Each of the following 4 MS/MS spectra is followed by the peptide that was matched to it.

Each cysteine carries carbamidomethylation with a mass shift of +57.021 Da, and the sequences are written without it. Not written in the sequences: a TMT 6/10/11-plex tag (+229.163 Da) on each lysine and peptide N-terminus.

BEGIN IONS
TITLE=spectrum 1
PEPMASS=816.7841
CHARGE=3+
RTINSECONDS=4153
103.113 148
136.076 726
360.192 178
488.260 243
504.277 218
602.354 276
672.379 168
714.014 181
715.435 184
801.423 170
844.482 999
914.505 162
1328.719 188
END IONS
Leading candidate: MAAVLEYLTAEILELAGNAAR - highly likely
Peak assignments: 136.076 is Y immonium, 488.260 is y5, 602.354 is b4, 672.379 is y7, 715.435 is b5, 801.423 is y8, 844.482 is b6, 914.505 is y9, 1328.719 is y13

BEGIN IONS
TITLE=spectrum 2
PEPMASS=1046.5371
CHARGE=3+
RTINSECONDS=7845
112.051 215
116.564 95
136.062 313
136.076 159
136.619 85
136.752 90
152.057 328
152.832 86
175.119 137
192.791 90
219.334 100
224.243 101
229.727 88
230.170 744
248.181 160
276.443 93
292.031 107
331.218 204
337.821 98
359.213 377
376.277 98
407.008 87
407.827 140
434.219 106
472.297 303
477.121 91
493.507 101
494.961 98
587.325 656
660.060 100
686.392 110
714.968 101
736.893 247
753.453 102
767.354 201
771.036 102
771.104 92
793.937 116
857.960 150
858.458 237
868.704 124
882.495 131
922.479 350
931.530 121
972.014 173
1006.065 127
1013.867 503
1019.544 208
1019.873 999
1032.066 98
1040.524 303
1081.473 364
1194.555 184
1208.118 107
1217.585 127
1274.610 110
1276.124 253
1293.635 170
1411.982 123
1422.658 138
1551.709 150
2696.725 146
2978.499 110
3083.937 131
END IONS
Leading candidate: EIDVSY(+79.97)VKIEEVIGAGEFGEVCR as its M+1 isotope - highly likely
Peak assignments: 136.076 is Y immonium, 175.119 is y1, 230.170 is cleaved tag, 331.218 is a1, 359.213 is b1, 434.219 is y3, 472.297 is b2, 587.325 is b3, 686.392 is b4, 736.893 is b8 2+, 767.354 is y6, 857.960 is b10 2+, 858.458 is b10 2+ isotope, 922.479 is b11 2+, 972.014 is b12 2+, 1019.544 is b13-H2O 2+, 1040.524 is p-NH3 3+, 1081.473 is y10, 1194.555 is y11, 1217.585 is y19-NH3 2+, 1293.635 is y12, 1422.658 is y13, 1551.709 is y14

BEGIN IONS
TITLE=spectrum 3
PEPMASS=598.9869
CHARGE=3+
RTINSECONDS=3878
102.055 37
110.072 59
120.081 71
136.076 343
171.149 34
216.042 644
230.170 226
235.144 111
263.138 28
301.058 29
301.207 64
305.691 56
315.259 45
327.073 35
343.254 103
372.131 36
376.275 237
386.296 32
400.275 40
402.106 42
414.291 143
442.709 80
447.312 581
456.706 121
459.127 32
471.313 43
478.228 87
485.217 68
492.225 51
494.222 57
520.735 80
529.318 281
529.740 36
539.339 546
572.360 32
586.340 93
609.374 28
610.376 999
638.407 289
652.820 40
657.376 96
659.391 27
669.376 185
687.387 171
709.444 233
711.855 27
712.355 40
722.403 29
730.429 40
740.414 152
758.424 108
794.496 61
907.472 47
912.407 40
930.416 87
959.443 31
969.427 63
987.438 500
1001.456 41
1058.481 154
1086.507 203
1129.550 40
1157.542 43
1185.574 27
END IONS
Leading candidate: IGEGTY(+79.97)GVVYKA - almost certain
Peak assignments: 102.055 is E immonium, 136.076 is Y immonium, 216.042 is Y(ph) immonium, 230.170 is cleaved tag, 235.144 is int. VY-CO, 263.138 is int. VY, 301.058 is int. Y(+79.97)G, 305.691 is y3 2+, 315.259 is a1, 343.254 is b1, 400.275 is b2, 402.106 is int. GTY(+79.97), 447.312 is y2, 459.127 is int. GTY(+79.97)G, 529.318 is b3, 586.340 is b4, 610.376 is y3, 659.391 is a5, 669.376 is b5-H2O, 687.387 is b5, 709.444 is y4, 912.407 is b6-H2O, 930.416 is b6, 959.443 is a7, 969.427 is b7-H2O, 987.438 is b7, 1086.507 is b8, 1185.574 is b9

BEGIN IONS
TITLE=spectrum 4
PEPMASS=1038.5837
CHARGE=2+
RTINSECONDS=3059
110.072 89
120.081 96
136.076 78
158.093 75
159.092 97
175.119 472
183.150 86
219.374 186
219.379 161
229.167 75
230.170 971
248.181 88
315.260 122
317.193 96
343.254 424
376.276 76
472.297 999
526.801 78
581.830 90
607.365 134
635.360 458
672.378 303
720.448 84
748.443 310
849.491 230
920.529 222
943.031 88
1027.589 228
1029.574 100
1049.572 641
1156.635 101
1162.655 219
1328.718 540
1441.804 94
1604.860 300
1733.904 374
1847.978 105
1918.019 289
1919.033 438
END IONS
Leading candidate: LEYLTAEILELAGNAAR - almost certain
Peak assignments: 136.076 is Y immonium, 158.093 is y1-NH3, 175.119 is y1, 230.170 is cleaved tag, 315.260 is a1, 317.193 is y3, 343.254 is b1, 472.297 is b2, 607.365 is a3, 635.360 is b3, 672.378 is y7, 720.448 is a4, 748.443 is b4, 849.491 is b5, 920.529 is b6, 1027.589 is y10, 1029.574 is p-H2O 2+, 1049.572 is b7, 1156.635 is y11, 1162.655 is b8, 1328.718 is y13, 1441.804 is y14, 1604.860 is y15, 1733.904 is y16

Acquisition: The biological material was derived from Homo sapiens. Protein cleavage by trypsin. Which fragmentation method? HCD.